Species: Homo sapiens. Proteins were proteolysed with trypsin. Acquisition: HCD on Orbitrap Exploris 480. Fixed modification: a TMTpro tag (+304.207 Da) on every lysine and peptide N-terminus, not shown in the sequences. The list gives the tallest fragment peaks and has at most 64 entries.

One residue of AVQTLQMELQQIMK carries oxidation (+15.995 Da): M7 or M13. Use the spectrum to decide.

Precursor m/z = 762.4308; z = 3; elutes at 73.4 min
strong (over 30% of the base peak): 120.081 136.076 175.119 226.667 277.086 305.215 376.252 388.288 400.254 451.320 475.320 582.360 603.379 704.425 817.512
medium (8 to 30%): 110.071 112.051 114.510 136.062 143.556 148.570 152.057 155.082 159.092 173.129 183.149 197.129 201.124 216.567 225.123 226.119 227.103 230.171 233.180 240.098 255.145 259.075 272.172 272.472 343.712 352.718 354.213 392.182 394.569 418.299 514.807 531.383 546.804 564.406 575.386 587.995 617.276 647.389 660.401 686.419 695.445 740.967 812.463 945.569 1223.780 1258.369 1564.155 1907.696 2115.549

The site is M7, that is, AVQTLQM[+15.9949]ELQQIMK. When tested against y2 at 582.360 and y3 at 695.445, the placement at M7 holds and the placement at M13 does not.

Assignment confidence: high, 99%
Peak assignments: {"582.360": "y2", "704.425": "b4", "451.320": "y1", "603.379": "b3", "305.215": "intact tag", "376.252": "b1", "817.512": "b5", "475.320": "b2", "695.445": "y3", "945.569": "b6", "686.419": "b4-H2O", "575.386": "a3"}